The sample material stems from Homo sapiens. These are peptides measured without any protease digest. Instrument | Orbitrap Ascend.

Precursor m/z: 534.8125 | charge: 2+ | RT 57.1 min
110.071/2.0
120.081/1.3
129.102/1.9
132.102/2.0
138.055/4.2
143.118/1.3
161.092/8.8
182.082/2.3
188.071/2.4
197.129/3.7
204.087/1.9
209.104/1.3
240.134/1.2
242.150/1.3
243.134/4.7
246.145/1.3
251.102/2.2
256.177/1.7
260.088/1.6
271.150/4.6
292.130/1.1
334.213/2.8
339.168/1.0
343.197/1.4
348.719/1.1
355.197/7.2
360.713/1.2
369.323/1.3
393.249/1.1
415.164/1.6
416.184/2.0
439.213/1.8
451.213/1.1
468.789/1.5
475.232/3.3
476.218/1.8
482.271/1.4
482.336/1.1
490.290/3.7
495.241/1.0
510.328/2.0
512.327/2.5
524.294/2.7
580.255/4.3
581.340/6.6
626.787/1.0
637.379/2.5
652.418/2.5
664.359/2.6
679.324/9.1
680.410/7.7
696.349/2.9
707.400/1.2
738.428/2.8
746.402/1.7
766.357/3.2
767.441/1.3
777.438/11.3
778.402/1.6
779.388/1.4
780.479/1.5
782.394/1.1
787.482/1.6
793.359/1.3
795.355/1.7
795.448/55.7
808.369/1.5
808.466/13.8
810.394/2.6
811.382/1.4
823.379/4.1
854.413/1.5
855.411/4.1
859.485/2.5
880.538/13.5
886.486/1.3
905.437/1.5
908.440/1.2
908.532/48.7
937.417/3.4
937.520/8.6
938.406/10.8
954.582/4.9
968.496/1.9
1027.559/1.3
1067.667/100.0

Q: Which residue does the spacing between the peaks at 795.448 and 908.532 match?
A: The difference is 113.084, which corresponds to leucine or isoleucine (L/I), residue mass 113.084.

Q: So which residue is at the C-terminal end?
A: It is alanine (A).

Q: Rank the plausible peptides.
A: RPNGVITGLAA, high, 98%

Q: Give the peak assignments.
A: 795.448 [b8], 908.532 [b9], 880.538 [a9], 777.438 [b8-H2O], 161.092 [y2], 490.290 [b10(2+)], 738.428 [b7], 524.294 [b5], 637.379 [b6], 343.197 [int TGLA], 242.150 [int GLA], 360.713 [b7-H2O(2+)]